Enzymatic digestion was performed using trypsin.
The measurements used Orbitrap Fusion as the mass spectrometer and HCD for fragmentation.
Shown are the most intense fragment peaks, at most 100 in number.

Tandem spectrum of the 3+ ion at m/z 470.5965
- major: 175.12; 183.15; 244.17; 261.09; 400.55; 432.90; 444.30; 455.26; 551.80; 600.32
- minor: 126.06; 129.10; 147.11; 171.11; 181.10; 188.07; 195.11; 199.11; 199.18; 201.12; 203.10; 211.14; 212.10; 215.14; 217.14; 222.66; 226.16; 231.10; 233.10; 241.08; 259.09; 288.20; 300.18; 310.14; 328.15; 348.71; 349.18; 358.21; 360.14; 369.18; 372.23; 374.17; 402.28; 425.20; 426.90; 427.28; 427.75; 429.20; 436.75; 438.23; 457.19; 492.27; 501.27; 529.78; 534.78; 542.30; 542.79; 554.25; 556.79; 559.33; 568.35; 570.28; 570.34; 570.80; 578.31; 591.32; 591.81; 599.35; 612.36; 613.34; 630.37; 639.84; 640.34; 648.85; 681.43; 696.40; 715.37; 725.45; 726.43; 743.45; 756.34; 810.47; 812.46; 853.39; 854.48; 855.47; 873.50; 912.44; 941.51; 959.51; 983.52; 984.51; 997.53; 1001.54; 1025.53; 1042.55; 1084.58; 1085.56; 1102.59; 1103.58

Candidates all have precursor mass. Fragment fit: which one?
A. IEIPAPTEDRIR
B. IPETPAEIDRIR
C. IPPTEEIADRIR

Which one? C, IPPTEEIADRIR. b and y ion matches: 6 for A, 9 for B and 16 for C.

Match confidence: confident
Fragment matches:
| m/z | ion |
|---|---|
| 175.12 | y1 |
| 288.20 | y2 |
| 444.30 | y3 |
| 222.66 | y3 2+ |
| 559.33 | y4 |
| 630.37 | y5 |
| 743.45 | y6 |
| 372.23 | y6 2+ |
| 436.75 | y7 2+ |
| 1001.54 | y8 |
| 501.27 | y8 2+ |
| 1102.59 | y9 |
| 551.80 | y9 2+ |
| 600.32 | y10 2+ |
| 400.55 | y10 3+ |
| 648.85 | y11 2+ |
| 432.90 | y11 3+ |
| 211.14 | b2 |
| 427.28 | y3-NH3 |
| 542.30 | y4-NH3 |
| 612.36 | y5-H2O |
| 613.34 | y5-NH3 |
| 725.45 | y6-H2O |
| 726.43 | y6-NH3 |
| 854.48 | y7-H2O |
| 855.47 | y7-NH3 |
| 427.75 | y7-H2O 2+ |
| 983.52 | y8-H2O |
| 984.51 | y8-NH3 |
| 492.27 | y8-H2O 2+ |
| 1084.58 | y9-H2O |
| 1085.56 | y9-NH3 |
| 542.79 | y9-H2O 2+ |
| 591.32 | y10-H2O 2+ |
| 591.81 | y10-NH3 2+ |
| 639.84 | y11-H2O 2+ |
| 640.34 | y11-NH3 2+ |
| 183.15 | a2 |
| 171.11 | int(PT-CO) |
| 181.10 | int(PT-H2O) |
| 195.11 | int(PP) |
| 199.11 | int(PT) |
| 203.10 | int(TE-CO) |
| 231.10 | int(TE) |
| 241.08 | int(EE-H2O) |
| 259.09 | int(EE) |
| 310.14 | int(PTE-H2O) |
| 328.15 | int(PTE) |
| 360.14 | int(TEE) |
| 425.20 | int(PPTE) |
| 429.20 | int(EIAD) |
| 457.19 | int(PTEE) |
| 554.25 | int(PPTEE) |
| 570.28 | int(PTEEI) |
| 1103.58 | y9 13C |